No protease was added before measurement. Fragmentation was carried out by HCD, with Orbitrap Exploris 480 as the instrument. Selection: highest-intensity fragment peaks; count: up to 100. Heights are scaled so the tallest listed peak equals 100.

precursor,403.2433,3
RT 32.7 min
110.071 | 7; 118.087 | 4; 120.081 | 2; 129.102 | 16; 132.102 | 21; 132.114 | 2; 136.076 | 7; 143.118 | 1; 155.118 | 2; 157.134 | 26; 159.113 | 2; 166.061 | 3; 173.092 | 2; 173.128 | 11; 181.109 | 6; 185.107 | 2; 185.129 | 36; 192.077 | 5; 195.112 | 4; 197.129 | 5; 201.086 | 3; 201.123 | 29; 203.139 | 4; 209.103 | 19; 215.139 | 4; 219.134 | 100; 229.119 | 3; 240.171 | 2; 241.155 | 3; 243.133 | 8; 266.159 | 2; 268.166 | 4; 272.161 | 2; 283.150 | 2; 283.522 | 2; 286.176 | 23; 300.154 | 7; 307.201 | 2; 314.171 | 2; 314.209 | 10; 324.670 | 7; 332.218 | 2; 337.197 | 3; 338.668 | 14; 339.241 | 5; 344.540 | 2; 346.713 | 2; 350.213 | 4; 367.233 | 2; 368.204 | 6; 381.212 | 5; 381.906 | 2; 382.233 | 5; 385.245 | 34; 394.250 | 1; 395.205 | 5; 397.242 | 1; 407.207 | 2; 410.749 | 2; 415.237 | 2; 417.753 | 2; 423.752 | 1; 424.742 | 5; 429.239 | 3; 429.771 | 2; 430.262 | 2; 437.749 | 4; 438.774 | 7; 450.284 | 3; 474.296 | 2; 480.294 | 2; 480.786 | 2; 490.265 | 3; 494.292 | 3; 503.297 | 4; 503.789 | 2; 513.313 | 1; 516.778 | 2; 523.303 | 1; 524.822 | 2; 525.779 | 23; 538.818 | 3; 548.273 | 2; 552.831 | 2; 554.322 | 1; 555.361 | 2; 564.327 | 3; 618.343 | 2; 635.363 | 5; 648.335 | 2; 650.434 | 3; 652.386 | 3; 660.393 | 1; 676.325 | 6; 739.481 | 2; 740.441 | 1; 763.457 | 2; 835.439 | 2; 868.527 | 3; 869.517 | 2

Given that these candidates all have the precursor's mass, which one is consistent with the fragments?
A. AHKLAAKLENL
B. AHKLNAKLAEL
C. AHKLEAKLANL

Candidate B. For the b and y ions, the match counts are 5 for A, 11 for B and 6 for C.

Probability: 99%
Peak annotations:
110.071 → immonium H
132.102 → y1
181.109 → a2
209.103 → b2
243.133 → y2-H2O
314.171 → y3-H2O
337.197 → b3
382.233 → b7^2+
397.242 → precursor-H2O^3+
429.771 → b8-H2O^2+
430.262 → b8-NH3^2+
438.774 → b8^2+
450.284 → b4
474.296 → b9^2+
538.818 → b10^2+
564.327 → b5
635.363 → b6
763.457 → b7